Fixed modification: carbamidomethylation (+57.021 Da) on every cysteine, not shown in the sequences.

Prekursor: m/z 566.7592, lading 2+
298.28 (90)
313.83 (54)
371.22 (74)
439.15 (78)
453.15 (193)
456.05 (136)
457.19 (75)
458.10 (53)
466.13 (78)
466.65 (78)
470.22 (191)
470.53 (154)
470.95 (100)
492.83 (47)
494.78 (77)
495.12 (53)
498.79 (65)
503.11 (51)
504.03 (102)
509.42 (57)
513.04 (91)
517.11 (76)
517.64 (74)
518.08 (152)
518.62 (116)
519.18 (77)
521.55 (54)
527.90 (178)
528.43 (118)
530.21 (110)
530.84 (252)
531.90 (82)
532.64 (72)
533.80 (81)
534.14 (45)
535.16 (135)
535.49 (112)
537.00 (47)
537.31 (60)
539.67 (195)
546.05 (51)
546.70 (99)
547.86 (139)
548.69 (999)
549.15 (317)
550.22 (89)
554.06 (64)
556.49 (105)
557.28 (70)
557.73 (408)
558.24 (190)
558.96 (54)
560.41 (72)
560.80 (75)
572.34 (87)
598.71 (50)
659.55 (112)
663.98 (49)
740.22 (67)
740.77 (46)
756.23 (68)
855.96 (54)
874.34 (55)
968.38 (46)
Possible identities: {"EEGGTSDPAAAK": 0.90}
Chemical formula: C45H73N13O21
Theoretical neutral mass: 1131.5044 Da
Precursor mass error: -0.5 ppm
Matched intensity: 13%
Bonds covered: 3 of 11
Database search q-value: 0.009
From protein: Complexin-4 (Cplx4, Q80WM3)
Neutral mass: 1131.504 Da
Order taken from the database: G3-T5, D7-K12
Fragment ions: 572.34 y6; 659.55 y7; 874.34 y10; 298.28 b3-H2O; 456.05 b5-H2O; 968.38 b11-H2O; 557.73 prec-H2O²⁺

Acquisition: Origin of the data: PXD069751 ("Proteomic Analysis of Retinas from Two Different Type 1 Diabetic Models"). Sample species: Mus musculus. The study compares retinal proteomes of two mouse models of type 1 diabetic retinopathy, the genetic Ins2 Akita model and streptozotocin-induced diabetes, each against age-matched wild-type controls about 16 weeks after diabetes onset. Experimental condition: material: retina. The digest was prepared with trypsin. How were the spectra acquired? On Orbitrap Eclipse, using CID. Low-resolution MS/MS; allow 0.5 m/z on fragment masses.